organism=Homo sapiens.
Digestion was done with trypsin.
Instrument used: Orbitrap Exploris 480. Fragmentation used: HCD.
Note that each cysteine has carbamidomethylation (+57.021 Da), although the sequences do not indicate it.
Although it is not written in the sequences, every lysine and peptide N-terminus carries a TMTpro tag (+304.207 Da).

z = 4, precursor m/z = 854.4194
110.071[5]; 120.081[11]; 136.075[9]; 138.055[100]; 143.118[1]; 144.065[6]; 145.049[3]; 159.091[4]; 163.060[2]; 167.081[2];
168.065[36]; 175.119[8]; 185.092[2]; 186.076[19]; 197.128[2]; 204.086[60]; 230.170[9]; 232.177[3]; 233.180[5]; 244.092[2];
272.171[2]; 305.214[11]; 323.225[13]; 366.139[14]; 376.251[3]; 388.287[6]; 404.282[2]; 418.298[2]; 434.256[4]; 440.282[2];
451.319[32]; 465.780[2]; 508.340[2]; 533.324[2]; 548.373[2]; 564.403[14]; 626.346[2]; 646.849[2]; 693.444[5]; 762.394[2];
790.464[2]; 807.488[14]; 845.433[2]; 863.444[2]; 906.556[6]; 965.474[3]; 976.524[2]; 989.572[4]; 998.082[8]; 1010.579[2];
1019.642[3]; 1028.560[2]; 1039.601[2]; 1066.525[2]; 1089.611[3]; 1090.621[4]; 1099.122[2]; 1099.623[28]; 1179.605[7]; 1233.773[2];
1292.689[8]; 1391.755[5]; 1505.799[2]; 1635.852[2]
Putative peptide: EVN(HexNAc3Hex5)DTLLVNELK
Confidence: 0.90
Other possibilities: none
PTMs: an N-glycan of composition HexNAc3Hex5 on N3
Chemical formula: C130[13C]14H242N20[15N]4O68
Theoretical neutral mass: 3413.6567 Da
Backbone bonds with an ion: 10 of 11
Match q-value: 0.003
From protein: Periostin (POSTN, Q15063)
Location: 597-608
Protein's organism: Homo sapiens
Annotation:
ox HexNAc fragment	138.055
ox HexNAc fragment	144.065
ox HexNAc-2H2O	168.065
ox HexNAc-H2O	186.076
ox HexNAc	204.086
internal NE	244.092
whole tag	305.214
ox HexHexNAc	366.139
b1	434.256
y1	451.319
b2	533.324
y2	564.403
y3	693.444
b4	762.394
y4-NH3	790.464
y4	807.488
b5-H2O	845.433
b5	863.444
y5	906.556
b6	976.524
Y0^2	998.082
y6	1019.642
b7	1089.611
Y1^2	1099.623
y8	1233.773